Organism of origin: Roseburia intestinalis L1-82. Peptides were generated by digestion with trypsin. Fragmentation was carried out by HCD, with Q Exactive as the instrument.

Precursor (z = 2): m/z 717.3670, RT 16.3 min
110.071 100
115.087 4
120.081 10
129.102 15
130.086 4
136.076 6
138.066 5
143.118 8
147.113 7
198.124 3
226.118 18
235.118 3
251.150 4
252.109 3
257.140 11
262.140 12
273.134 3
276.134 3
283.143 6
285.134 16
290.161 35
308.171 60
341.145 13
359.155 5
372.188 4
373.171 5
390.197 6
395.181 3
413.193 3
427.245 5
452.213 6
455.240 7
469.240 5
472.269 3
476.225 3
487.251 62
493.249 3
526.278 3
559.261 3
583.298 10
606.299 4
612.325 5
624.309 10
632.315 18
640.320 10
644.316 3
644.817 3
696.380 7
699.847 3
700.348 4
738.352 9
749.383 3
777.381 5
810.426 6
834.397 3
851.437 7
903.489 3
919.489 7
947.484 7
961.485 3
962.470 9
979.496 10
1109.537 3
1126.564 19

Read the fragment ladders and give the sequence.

The precursor appears at m/z 717.3670 with charge 2+; its neutral mass is 1432.719 Da.

Starting from water plus a proton (19.018), the y series reads from the C-terminus:
y1 147.113: +128.095 = K
y2 262.140: +115.027 = D
y3 390.197: +128.057 = Q
y4 487.251: +97.054 = P
y5 624.309: +137.058 = H
y6 738.352: +114.043 = N
y7 851.437: +113.085 = L/I
y8 979.496: +128.059 = Q
y9 1126.564: +147.068 = F
From the final y ion to the full peptide (MH+): 307.16 = a gap, not read here

b series | from N-terminus | start H+ (1.007):
b? 308.171: +307.164 = a gap, not read here
b? 455.240: +147.069 = F
b? 583.298: +128.058 = Q
b? 696.380: +113.082 = L/I
b? 810.426: +114.046 = N
b? 947.484: +137.058 = H

That gives <307.164>FQLNHPQDK; these steps do not settle the rest. L = Leu or Ile.

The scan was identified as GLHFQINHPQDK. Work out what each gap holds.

- GLH: calculated 307.164, observed 307.164
Peptide mass: 1432.721 Da (calculated).

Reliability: 99%
Assignments: 110.071 immonium H, 120.081 immonium F, 129.102 y1-H2O, 130.086 y1-NH3, 143.118 a2, 147.113 y1, 198.124 PQ-CO internal, 226.118 PQ internal, 235.118 HP internal, 251.150 LH internal, 252.109 NH internal, 257.140 HF-CO internal, 262.140 y2, 276.134 FQ internal, 285.134 HF internal, 290.161 b3-H2O, 308.171 b3, 341.145 PQD internal, 372.188 y3-H2O, 373.171 y3-NH3, 390.197 y3, 413.193 HFQ internal, 427.245 a4, 455.240 b4, 469.240 y4-H2O, 487.251 y4, 493.249 QINH internal, 526.278 LHFQ internal, 583.298 b5, 606.299 y5-H2O, 624.309 y5, 632.315 y10²⁺, 644.316 b11²⁺, 644.817 b11²⁺ 13C, 696.380 b6, 738.352 y6, 810.426 b7, 851.437 y7, 919.489 a8, 947.484 b8, 961.485 y8-H2O, 962.470 y8-NH3, 979.496 y8, 1109.537 y9-NH3, 1126.564 y9